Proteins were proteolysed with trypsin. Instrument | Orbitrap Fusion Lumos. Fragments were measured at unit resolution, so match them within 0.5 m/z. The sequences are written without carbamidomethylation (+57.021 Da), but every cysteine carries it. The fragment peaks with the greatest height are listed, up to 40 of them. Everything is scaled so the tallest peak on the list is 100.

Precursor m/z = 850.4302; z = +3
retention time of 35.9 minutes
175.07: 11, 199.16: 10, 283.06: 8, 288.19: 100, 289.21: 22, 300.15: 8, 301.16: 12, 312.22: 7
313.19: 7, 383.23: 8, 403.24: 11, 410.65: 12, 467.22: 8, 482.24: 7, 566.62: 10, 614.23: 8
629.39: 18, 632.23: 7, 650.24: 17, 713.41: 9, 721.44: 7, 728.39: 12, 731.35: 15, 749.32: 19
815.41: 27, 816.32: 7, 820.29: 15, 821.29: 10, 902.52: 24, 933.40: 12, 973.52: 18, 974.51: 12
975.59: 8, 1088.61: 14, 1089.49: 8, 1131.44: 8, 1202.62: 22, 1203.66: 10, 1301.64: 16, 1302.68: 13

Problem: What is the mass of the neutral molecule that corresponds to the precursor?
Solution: 2548.269 Da [(m/z − 1.00728) × 3].

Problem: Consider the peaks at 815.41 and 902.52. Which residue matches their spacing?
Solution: Observed 87.11, residue mass 87.03, matched to serine (S).

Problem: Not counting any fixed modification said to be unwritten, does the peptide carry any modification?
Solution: Yes - oxidation on M4.

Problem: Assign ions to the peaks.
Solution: 175.07: y1 +R, 288.19: y2 +I, 403.24: y3 +D, 629.39: y5 +LI, 728.39: y6 +V, 815.41: y7 +S, 902.52: y8 +S, 973.52: y9 +A, 1088.61: y10 +D, 1202.62: y11 +N, 1301.64: y12 +V, 650.24: b7, 749.32: b8 +V, 820.29: b9 +A, 410.65: b9^2, 933.40: b10 +L, 467.22: b10^2, 632.23: b7-H2O, 721.44: a8, 731.35: b15^2 or b8-H2O, 1131.44: b12-H2O or b23^2, 816.32: y7 13C, 821.29: b9 13C, 974.51: y9 13C, 1089.49: y10 13C, 1203.66: y11 13C, 1302.68: y12 13C

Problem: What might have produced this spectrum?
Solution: AGDM[Oxidation]TSAVALDTVVNDASSVLIDIR (firm)

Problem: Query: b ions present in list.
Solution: b7, b8, b9 and b10.

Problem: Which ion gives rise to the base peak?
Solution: It is y2 at m/z 288.19: the last 2 residues (IR), charge 1+.

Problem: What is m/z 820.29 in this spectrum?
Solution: The identity of the m/z 820.29 peak is b9: the first 9 residues (AGDMTSAVA), charge 1+.